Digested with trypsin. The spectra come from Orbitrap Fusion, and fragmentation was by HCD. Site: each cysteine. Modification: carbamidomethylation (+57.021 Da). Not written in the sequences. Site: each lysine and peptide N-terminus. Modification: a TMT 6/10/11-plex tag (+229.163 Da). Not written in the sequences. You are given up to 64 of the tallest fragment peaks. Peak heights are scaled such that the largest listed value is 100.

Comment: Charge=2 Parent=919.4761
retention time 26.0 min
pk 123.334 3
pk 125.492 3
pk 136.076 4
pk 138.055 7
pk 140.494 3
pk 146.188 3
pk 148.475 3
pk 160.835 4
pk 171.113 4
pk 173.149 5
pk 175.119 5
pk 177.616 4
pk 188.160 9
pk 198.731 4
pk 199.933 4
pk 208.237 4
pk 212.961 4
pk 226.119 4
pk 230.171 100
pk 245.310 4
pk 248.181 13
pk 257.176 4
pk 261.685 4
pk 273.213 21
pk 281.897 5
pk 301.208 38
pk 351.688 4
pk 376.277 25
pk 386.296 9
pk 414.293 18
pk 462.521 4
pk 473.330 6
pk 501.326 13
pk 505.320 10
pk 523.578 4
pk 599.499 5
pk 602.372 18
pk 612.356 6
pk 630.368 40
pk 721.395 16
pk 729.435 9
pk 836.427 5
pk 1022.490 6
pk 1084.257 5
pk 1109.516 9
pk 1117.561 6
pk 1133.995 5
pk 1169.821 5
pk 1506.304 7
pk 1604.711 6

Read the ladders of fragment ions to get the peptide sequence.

Precursor record: m/z 919.4761 | charge 2+ | neutral mass 1836.938 Da.

y series, read from the C-terminus, beginning at water plus a proton (19.018):
y1 376.277: +357.259 = K(+229.16)
y2 505.320: +129.043 = E
y4 721.395: +216.075 = a gap that fits D + T, or E + S (order open)
y5 836.427: +115.032 = D
y? 1022.490: +186.063 = a gap that fits W, or A + D, or E + G (order open)
y? 1109.516: +87.026 = S
From the final y ion to the whole peptide (MH+): 728.43 = a gap (residues unknown)

b series, read from the N-terminus, beginning at a proton (1.007):
b1 301.208: +300.201 = A with the terminal +229.16
b2 414.293: +113.085 = L/I
b3 501.326: +87.033 = S
b4 630.368: +129.042 = E
b5 729.435: +99.067 = V
b? 1117.561: +388.126 = a gap (residues unknown)

That gives ALSEVS[186.063]D[216.075]EK; these steps do not settle the rest. L = Leu or Ile.

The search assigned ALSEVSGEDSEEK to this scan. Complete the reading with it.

- GE: calculated 186.064, observed 186.063
- SE: calculated 216.075, observed 216.075
Whole peptide: calculated 1836.936 Da, measured 1836.938.

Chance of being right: 0.99
What each peak is:
mz,ion
230.171,whole tag
273.213,a1
301.208,b1
376.277,y1
386.296,a2
414.293,b2
473.330,a3
501.326,b3
505.320,y2
602.372,a4
612.356,b4-H2O
630.368,b4
721.395,y4
729.435,b5
836.427,y5
1022.490,y7
1109.516,y8
1117.561,b9